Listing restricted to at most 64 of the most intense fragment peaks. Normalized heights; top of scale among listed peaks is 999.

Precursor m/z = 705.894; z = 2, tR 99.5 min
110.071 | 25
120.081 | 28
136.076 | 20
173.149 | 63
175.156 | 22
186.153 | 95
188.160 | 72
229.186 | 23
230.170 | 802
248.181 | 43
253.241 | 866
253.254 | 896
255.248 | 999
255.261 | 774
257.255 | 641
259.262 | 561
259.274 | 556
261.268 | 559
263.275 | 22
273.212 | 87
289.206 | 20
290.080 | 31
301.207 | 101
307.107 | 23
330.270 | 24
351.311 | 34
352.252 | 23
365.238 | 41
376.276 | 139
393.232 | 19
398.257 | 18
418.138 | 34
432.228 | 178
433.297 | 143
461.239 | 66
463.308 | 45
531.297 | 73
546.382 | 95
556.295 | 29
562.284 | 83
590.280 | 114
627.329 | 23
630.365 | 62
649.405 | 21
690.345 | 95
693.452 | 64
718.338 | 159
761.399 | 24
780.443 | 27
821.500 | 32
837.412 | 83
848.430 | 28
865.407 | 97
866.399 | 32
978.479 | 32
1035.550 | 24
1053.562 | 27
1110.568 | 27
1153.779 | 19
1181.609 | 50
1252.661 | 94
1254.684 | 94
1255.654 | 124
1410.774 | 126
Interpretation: (+229.16)-AC(+57.02)EQFLGK(+229.16)
Confidence in the match: fairly confident
Chemical formula: C57[13C]8H105N13[15N]2O17S
Calculated monoisotopic mass: 1409.7743 Da
Explained intensity: 24%
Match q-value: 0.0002
Neutral mass: 1409.773 Da
Fragment matches: 230.170 tag ion; 718.338 b4; 433.297 y2; 376.276 y1; 1410.774 parent; 590.280 b3; 301.207 b1; 865.407 b5; 546.382 y3; 690.345 a4; 273.212 a1; 837.412 a5; 562.284 a3; 461.239 b2; 693.452 y4; 978.479 b6; 821.500 y5; 120.081 Imm-F; 1110.568 y7

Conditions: organism=Mytilus galloprovincialis. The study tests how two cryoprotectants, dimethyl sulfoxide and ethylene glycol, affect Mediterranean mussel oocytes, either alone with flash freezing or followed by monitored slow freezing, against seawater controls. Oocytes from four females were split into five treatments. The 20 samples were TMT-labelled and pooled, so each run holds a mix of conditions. Conditions of this sample: material: oocytes; multiplexed conditions: seawater control, DMSO 1.5 M, ethylene glycol 1.5 M, each cryoprotectant with flash freezing or monitored slow freezing; fraction: 5. The peptides come from proteins digested with trypsin. MS/MS acquired on LTQ Orbitrap Elite.